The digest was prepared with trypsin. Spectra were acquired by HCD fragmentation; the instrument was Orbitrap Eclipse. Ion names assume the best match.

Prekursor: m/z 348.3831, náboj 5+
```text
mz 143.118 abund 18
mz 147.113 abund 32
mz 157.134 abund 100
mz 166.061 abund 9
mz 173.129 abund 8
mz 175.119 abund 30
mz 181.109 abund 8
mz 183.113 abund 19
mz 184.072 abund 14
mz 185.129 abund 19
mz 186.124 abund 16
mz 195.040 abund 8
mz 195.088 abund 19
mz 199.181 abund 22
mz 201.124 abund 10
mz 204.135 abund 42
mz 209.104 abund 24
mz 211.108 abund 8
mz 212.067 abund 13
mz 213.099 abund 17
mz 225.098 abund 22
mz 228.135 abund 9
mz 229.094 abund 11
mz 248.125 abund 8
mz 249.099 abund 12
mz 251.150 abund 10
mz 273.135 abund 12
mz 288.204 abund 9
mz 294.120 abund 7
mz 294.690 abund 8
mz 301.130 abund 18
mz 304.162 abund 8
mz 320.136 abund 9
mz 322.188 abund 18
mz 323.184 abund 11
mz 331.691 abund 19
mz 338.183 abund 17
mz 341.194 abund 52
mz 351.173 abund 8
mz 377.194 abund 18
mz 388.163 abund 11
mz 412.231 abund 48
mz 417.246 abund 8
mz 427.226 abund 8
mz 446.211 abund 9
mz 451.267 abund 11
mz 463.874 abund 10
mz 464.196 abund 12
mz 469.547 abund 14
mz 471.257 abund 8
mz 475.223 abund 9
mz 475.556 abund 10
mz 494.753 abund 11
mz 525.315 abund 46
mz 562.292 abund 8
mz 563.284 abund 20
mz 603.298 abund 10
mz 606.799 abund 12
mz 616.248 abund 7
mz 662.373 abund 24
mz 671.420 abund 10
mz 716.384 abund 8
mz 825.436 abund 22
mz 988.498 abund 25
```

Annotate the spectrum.
147.11  y(1)
204.14  y(2)
341.19  y(3)
412.23  y(4)
525.32  y(5)
662.37  y(6)
331.69  y(6)²⁺
825.44  y(7)
988.50  y(8)
494.75  y(8)²⁺
563.28  y(9)²⁺
606.80  y(10)²⁺
185.13  b(2)
186.12  y(2)-H2O
323.18  y(3)-H2O
157.13  a(2)
181.11  internal-AH-CO
195.09  internal-HG
209.10  internal-AH
225.10  internal-SH
228.14  internal-LN
229.09  internal-NN
251.15  internal-HL
273.14  internal-HY-CO
301.13  internal-HY
322.19  internal-HLA
388.16  internal-SHY
464.20  internal-HYY

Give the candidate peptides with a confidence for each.
ALLNNSHYYHLAHGK
Confidence in the match: 99%

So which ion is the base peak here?
The ion a(2) gives the peak at m/z 157.134; it corresponds to the first 2 residues (AL), charge 1+, minus CO.